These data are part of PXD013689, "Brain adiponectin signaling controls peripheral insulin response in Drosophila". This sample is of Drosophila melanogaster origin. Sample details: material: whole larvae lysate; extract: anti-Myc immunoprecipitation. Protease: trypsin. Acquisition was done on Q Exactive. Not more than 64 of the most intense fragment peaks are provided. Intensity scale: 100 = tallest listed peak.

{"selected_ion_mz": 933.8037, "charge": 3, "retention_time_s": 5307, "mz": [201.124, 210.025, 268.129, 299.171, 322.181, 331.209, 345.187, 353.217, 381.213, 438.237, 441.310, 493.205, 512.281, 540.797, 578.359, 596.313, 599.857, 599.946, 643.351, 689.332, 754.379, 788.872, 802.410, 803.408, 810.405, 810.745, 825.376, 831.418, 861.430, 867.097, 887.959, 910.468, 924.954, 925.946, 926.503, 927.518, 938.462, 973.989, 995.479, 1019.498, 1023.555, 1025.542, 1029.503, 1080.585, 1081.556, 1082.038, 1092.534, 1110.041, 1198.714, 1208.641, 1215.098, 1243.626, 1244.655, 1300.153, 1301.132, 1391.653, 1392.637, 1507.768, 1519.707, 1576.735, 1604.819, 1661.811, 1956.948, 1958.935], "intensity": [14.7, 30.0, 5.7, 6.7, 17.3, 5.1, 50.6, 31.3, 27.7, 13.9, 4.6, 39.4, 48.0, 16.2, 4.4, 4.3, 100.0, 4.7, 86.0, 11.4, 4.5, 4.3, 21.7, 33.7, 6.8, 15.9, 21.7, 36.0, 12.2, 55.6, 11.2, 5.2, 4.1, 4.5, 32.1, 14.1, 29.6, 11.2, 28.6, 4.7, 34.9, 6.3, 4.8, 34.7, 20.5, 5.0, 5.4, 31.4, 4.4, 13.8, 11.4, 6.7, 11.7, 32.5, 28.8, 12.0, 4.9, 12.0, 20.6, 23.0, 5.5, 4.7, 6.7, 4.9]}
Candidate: SLP(+15.99)GPIGSQGDIGPP(+15.99)GEQGPP(+15.99)GLP(+15.99)GKP(+15.99)GR
Reliability: 75%
Close rivals: none close
Assignments: 201.124 [b2]; 268.129 [internal-P(+15.99)GP]; 299.171 [internal-P(+15.99)GK]; 322.181 [y6++]; 345.187 [y3]; 381.213 [internal-LP(+15.99)GP]; 438.237 [internal-P(+15.99)GPIG]; 512.281 [y10++]; 540.797 [y11++]; 596.313 [y12-NH3++]; 643.351 [y6]; 689.332 [y14-NH3++]; 754.379 [y15++]; 831.418 [y17++]; 867.097 [y27+++]; 887.959 [y18++]; 910.468 [b10]; 926.503 [y9]; 973.989 [y20++]; 1023.555 [y10]; 1029.503 [y21-NH3++]; 1080.585 [y11]; 1110.041 [y23++]; 1208.641 [y12]; 1215.098 [y25++]; 1243.626 [y26++]; 1300.153 [y27++]; 1507.768 [y15]; 1604.819 [y16]; 1661.811 [y17]